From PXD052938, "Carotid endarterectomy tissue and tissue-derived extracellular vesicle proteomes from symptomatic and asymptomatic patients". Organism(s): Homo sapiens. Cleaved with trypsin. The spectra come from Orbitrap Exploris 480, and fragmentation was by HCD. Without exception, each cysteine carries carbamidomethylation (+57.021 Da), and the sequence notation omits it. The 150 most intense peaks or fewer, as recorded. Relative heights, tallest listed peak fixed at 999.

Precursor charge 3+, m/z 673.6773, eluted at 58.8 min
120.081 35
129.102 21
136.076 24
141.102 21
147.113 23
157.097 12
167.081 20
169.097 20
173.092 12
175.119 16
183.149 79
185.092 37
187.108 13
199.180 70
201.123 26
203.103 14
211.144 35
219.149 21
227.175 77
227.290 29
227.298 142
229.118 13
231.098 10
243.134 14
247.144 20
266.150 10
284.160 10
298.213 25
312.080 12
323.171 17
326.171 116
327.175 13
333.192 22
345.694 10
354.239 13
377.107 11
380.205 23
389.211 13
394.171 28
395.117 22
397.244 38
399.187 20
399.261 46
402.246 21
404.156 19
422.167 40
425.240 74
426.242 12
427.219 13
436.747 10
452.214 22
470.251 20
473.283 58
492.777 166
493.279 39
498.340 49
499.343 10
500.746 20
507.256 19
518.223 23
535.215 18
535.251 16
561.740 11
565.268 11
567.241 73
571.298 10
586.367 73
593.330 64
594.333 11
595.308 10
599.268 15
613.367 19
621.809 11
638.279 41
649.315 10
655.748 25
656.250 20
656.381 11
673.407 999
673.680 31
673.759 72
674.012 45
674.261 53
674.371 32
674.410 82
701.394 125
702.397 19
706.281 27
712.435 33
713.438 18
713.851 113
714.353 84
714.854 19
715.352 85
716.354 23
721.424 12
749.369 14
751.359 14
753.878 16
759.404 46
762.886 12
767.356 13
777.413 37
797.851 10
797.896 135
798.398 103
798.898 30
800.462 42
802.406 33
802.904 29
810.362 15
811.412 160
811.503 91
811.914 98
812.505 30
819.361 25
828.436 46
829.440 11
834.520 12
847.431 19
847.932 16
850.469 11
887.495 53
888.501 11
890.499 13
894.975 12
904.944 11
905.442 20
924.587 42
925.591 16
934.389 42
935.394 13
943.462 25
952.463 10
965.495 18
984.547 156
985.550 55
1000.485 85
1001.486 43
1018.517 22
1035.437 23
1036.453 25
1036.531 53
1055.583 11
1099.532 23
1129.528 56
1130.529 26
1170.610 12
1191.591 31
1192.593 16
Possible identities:
1. PLDVPAPSLEGDLGSTHWK, probability 99%
Chemical formula: C91H139N23O29
Calculated mass: 2018.0109 Da
Precursor error: -0.4 ppm
Explained intensity: 32%
Backbone bonds with an ion: 15 of 18
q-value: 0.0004
Taxon: Homo sapiens
Precursor neutral mass: 2018.010 Da
Ions assigned:
y1-18 129.102
y1 147.113
a2 183.149
b2 211.144
int PAP 266.150
b3 326.171
b3 M+1 327.175
y2 333.192
a4 397.244
b4 425.240
b4 M+1 426.242
int PSLE 427.219
y3 470.251
y9^2 500.746
y10^2 565.268
y4 571.298
b6 593.330
b6 M+1 594.333
int PAPSLE 595.308
int PSLEGD 599.268
y11^2 621.809
precursor^3 673.680
precursor^3 M+1 674.012
y13^2 713.851
y13^2 M+1 714.353
y13^2 M+2 714.854
y6 715.352
y6 M+1 716.354
y14^2 749.369
b8-18 759.404
b8 777.413
y15^2 797.896
y15^2 M+1 798.398
y15^2 M+2 798.898
y7-17 811.412
y7 828.436
y7 M+1 829.440
y16^2 847.431
y16^2 M+1 847.932
b9 890.499
y17^2 904.944
y17^2 M+1 905.442
y8 943.462
y9 1000.485
y9 M+1 1001.486
y10 1129.528
y10 M+1 1130.529
b12 1191.591
b12 M+1 1192.593